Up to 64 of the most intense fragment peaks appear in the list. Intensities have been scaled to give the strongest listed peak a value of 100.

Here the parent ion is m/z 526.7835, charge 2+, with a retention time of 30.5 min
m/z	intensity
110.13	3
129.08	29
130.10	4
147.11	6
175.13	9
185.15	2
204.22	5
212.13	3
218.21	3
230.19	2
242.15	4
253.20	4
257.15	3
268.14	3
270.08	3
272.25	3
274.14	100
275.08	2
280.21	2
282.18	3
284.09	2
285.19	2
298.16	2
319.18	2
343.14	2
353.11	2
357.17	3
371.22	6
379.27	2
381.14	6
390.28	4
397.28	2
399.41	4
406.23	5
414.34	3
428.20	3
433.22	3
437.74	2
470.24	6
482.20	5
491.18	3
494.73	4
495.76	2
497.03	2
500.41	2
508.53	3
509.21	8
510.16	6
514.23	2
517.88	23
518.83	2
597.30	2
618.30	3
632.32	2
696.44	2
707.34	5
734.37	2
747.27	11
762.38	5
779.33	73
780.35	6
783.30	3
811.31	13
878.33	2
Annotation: 175.13: y1 | 274.14: y2 | 783.30: y7 | 270.08: b2 | 399.41: b3 | 779.33: b7 | 878.33: b8 | 257.15: y2-17 | 253.20: b2-17 | 381.14: b3-18 | 762.38: b7-17 | 242.15: a2 | 517.88: parent-18^2+ | 110.13: immonium H | 780.35: b7 13C
Call: LREHGADVR
Confidence: firm, 99%
Alternatives: none in contention
Monoisotopic mass: 1051.5523 Da
Precursor mass error: +0.1 ppm
Intensity explained: 56%
Cleavages seen: 4 of 8
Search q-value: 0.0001
Observed mass: 1051.552 Da
Residues the ladder does not order: L1-R2, H4-D7

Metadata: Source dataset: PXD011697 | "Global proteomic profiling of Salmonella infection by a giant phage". The sample comes from Salmonella phage SPN3US. Sample details: material: cells; medium: M9CA medium with glucose. The digesting enzyme was trypsin. Mass spectrometer used: Orbitrap Fusion Lumos. Fragment tolerance: 0.5 m/z.